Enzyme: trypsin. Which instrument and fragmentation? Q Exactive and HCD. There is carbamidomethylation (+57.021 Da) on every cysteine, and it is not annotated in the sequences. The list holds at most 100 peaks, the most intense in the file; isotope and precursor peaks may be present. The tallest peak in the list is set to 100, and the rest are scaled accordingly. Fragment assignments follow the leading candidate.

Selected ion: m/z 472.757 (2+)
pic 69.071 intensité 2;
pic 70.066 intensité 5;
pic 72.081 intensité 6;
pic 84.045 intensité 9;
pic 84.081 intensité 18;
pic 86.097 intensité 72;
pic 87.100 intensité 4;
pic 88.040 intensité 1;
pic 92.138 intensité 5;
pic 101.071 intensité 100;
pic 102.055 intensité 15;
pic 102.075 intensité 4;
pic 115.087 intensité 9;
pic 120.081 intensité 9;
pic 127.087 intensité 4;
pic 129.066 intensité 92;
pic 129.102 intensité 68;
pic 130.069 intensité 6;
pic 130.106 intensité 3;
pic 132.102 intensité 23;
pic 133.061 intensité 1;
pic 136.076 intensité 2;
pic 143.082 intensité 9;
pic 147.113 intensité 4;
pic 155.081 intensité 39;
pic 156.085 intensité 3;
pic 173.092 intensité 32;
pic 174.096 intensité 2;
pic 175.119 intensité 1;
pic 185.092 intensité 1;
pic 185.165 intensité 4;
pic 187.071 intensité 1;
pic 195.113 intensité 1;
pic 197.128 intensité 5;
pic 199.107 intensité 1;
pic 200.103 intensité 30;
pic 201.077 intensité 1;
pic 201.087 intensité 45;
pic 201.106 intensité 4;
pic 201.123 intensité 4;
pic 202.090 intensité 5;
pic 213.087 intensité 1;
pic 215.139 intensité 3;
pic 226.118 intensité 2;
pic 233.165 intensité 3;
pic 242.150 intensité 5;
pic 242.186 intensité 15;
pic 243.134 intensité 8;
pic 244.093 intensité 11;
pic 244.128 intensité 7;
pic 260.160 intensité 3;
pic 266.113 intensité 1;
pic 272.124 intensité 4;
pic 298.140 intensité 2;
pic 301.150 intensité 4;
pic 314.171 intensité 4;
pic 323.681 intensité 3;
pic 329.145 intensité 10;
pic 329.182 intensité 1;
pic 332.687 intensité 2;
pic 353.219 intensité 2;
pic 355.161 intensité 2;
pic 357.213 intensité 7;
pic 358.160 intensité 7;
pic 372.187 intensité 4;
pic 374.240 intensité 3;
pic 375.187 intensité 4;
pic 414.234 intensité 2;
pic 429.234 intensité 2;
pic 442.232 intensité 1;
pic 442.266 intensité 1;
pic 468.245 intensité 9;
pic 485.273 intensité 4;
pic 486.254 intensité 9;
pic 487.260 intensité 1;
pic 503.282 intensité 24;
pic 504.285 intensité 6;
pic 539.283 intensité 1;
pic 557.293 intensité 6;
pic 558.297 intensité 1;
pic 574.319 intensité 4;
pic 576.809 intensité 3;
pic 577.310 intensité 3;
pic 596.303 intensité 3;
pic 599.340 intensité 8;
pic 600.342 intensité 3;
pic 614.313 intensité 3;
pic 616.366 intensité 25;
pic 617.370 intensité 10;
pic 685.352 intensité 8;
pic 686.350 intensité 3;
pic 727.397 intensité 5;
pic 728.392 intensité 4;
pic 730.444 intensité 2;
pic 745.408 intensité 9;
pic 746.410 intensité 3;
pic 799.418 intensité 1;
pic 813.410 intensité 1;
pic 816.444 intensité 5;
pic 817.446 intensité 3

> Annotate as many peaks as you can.
y1+ +L (132.10) | y2+ +Q (260.16) | y3+ +D (375.19) | y4+ +K (503.28) | y5+ +I (616.37) | y6+ +E (745.41) | y7+ +A (816.44) | b2+ +GA (129.07) | b3+ +A (200.10) | b4+ +E (329.15) | b5+ +I (442.23) | b7+ +KD (685.35) | b8+ +Q (813.41) | y2-H2O+ (242.15) | y2-NH3+ (243.13) | y3-NH3+ (358.16) | y4-H2O+ (485.27) | y4-NH3+ (486.25) | y5-NH3+ (599.34) | y6-H2O+ (727.40) | y7-NH3+ (799.42) | a2+ (101.07) | a4+ (301.15) | a5+ (414.23) | internal-AA-CO (115.09) | internal-AA (143.08) | internal-AE-CO (173.09) | internal-AE (201.09) | internal-IK (242.19) | internal-DQ (244.09) | internal-KD (244.13) | internal-AAE (272.12) | internal-AEI (314.17) | internal-IKD (357.21) | internal-KDQ (372.19) | internal-AEIK (442.27) | imm. E-H2O (84.05) | imm. K-NH3 (84.08) | imm. L/I (86.10) | imm. D (88.04) | imm. E (102.06) | imm. L/I 13C (87.10) | a2+ 13C (102.08) | b2+ 13C (130.07) | internal-AE-CO 13C (174.10) | b3+ 13C (201.11) | internal-AE 13C (202.09) | y4-NH3+ 13C (487.26) | y4+ 13C (504.29) | y5-NH3+ 13C (600.34) | y5+ 13C (617.37) | b7+ 13C (686.35) | y6+ 13C (746.41) | y7+ 13C (817.45)

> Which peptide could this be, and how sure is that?
GAAEIKDQL
Probability correct: 0.99

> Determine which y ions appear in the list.
y1, y2, y3, y4, y5, y6 and y7.